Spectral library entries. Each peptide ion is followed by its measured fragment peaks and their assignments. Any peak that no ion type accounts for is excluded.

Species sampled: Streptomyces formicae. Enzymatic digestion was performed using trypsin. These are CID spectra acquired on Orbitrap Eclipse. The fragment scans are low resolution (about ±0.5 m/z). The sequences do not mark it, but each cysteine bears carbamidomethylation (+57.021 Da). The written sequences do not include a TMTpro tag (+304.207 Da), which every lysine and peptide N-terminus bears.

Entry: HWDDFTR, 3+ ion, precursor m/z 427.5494
159.0 30 imm. W
175.0 12 y(1)
221.6 18 b(1) 2+
314.7 26 b(2) 2+
372.2 67 b(3) 2+
414.2 15 a(1)
420.2 18 y(6) 2+
421.5 48 precursor-H2O 3+
423.2 14 y(3)
442.3 100 b(1)
443.2 20 b(1) isotope
538.2 42 y(4)
539.3 7 y(4) isotope
628.4 7 b(2)
653.3 53 y(5)
654.3 13 y(5) isotope
839.3 17 y(6)
Chance of being right: 90%

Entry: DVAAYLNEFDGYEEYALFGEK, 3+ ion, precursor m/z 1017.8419
451.3 32 y(1)
519.3 6 b(2)
580.3 22 y(2)
590.3 6 b(3)
619.4 11 y(3)-H2O
637.4 100 y(3)
638.4 17 y(3) isotope
661.5 51 b(4)
766.5 7 y(4)-H2O
784.5 90 y(4)
785.5 17 y(4) isotope
824.4 20 b(5)
831.8 10 b(12) 2+
896.3 6 b(13) 2+
897.5 33 y(5)
898.5 6 y(5) isotope
937.5 31 b(6)
938.5 8 b(6) isotope
960.9 19 b(14) 2+
968.5 21 y(6)
1042.4 28 b(15) 2+
1051.5 9 b(7)
1069.0 8 b(16)-H2O 2+
1078.0 97 b(16) 2+
1125.5 7 b(17)-H2O 2+
1131.6 12 y(7)
1134.5 78 b(17) 2+
1180.6 18 b(8)
1181.5 8 b(8) isotope
1208.0 48 b(18) 2+
1237.0 11 b(19) 2+
1260.6 12 y(8)
1301.1 7 b(20) 2+
1327.6 14 b(9)
1328.6 6 b(9) isotope
1389.6 8 y(9)
1442.7 11 b(10)
1499.7 6 b(11)
1662.7 20 b(12)
1663.7 15 b(12) isotope
1791.7 6 b(13)
Chance of being right: 99%

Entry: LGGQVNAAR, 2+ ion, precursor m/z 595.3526
175.1 7 y(1)
390.3 13 a(1)
414.3 9 y(4)-NH3
418.2 61 b(1)
475.4 8 b(2)
532.3 9 b(3)
586.3 67 precursor-H2O 2+
660.4 27 b(4)
715.4 10 y(7)
759.4 28 b(5)
772.4 100 y(8)
773.3 7 y(8) isotope
873.5 15 b(6)
944.5 15 b(7)
1015.6 44 b(8)
Chance of being right: 99%